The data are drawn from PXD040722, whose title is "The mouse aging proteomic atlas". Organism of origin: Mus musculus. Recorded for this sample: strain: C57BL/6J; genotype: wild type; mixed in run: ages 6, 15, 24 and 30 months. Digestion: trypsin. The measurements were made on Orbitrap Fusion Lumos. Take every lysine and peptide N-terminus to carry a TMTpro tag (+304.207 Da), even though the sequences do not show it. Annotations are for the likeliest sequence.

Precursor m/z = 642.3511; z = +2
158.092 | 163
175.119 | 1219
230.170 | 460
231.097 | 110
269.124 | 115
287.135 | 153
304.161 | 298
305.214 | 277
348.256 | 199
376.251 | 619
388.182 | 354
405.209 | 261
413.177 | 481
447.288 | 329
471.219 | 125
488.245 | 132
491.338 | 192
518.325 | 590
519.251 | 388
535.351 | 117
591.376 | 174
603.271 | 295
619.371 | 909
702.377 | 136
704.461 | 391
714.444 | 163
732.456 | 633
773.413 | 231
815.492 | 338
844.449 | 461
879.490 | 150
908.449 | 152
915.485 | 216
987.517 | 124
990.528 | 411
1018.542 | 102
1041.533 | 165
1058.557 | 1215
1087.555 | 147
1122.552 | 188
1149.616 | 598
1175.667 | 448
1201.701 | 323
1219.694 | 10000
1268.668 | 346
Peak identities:
- y1 +R, 175.119
- y2 +E, 304.161
- y3 +T, 405.209
- y8, 908.449
- b1 +A, 376.251
- b2 +A, 447.288
- b3 +A, 518.325
- b4 +T, 619.371
- b5 +L, 732.456
- b6 +M(ox), 879.490
- y1-NH3, 158.092
- y2-NH3, 287.135
- y3-NH3, 388.182
- y4-CH4SO, 488.245
- y6-CH4SO, 702.377
- y7-CH4SO, 773.413
- y8-CH4SO, 844.449
- b5-H2O, 714.444
- b6-CH4SO, 815.492
- a1, 348.256
- a4, 591.376
- a5, 704.461
- tag ion, 305.214
Ranking:
* AAATLM(ox)TER 99%
Theoretical neutral mass: 1282.6876 Da
Cleavages seen: 8 of 8
From protein: Band 3 anion transport protein (Slc4a1, P04919)
Residues the ladder does not order: none